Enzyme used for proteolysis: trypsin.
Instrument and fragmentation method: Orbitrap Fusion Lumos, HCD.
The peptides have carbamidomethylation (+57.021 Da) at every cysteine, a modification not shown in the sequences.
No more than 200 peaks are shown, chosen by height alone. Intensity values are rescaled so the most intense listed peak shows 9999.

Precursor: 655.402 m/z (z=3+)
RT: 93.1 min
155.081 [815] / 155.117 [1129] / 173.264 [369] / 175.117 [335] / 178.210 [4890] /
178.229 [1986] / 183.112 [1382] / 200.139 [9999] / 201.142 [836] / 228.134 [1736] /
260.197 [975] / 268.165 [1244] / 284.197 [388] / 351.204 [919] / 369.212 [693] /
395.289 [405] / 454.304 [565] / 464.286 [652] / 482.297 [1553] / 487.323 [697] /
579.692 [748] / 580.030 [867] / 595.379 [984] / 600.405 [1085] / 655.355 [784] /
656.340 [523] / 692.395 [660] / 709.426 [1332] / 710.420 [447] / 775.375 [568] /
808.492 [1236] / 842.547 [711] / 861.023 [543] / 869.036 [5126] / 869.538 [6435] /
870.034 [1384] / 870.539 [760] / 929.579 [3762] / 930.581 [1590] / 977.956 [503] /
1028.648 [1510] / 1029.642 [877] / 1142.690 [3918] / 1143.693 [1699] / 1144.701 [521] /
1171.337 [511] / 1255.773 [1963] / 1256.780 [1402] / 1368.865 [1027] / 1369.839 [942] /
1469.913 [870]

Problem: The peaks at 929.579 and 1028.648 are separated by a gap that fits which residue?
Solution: Gap: 99.069 | Match: valine (V) | Residue mass: 99.068

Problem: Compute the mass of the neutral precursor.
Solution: It comes to 1963.184 Da, via (m/z − 1.00728) × 3.

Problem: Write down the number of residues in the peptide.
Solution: The peptide is 17 residues long.

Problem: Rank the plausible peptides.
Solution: NIPGITLLNVSK[GG]LNILK
Confidence: 99%

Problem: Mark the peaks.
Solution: internal PG = 155.081; a(2) = 200.139; a(2) iso1 = 201.142; b(2) = 228.134; y(2) = 260.197; internal IPG = 268.165; internal PGIT = 369.212; internal LNIL = 454.304; internal PGITL = 482.297; y(4) = 487.323; y(15)+++ = 579.692; y(15)+++ iso1 = 580.030; internal PGITLL = 595.379; y(5) = 600.405; b(7)-NH3 = 692.395; b(7) = 709.426; y(6) = 842.547; y(15)++ = 869.036; y(15)++ iso1 = 869.538; y(15)++ iso2 = 870.034; y(15)++ iso3 = 870.539; y(7) = 929.579; y(7) iso1 = 930.581; y(8) = 1028.648; y(9) = 1142.690; y(9) iso1 = 1143.693; y(9) iso2 = 1144.701; y(10) = 1255.773; y(10) iso1 = 1256.780; y(11) = 1368.865; y(12) = 1469.913